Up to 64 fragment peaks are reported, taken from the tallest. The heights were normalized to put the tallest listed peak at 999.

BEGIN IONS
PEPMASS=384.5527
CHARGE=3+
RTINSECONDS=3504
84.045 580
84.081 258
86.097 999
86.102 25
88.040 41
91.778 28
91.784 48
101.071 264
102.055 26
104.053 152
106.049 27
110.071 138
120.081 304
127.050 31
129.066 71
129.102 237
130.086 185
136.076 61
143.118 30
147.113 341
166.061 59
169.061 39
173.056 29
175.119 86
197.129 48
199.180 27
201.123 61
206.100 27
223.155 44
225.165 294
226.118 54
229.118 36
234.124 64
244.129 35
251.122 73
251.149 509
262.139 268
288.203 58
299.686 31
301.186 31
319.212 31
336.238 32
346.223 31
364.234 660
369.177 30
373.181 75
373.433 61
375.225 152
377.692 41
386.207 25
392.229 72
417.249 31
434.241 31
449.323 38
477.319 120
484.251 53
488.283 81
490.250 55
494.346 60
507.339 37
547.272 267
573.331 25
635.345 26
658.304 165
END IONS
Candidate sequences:
1. IHLLQGDLDK | 99%
Mods: none; Matched intensity: 70%; Backbone bonds with an ion: 8 of 9; Taxon: Mus musculus; Measured neutral mass: 1150.636 Da; Residues the ladder does not order: I1-H2
Explained peaks: 84.045: imm Q-17, 84.081: imm K-17, 86.097: imm L/I, 88.040: imm D, 101.071: imm Q, 110.071: imm H, 129.102: y1-18, 130.086: y1-17, 147.113: y1, 173.056: int(GD), 201.123: int(DL-28), 223.155: a2, 229.118: int(DL), 244.129: y2-18, 251.149: b2, 262.139: y2, 336.238: a3, 346.223: b3-18, 364.234: b3, 375.225: y3, 449.323: a4, 477.319: b4, 490.250: y4, 547.272: y5, 658.304: y6-17

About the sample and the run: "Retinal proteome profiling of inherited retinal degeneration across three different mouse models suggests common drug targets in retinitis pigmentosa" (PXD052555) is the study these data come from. The sample material stems from Mus musculus. The enzyme used for digestion was trypsin. Setup: Q Exactive, HCD.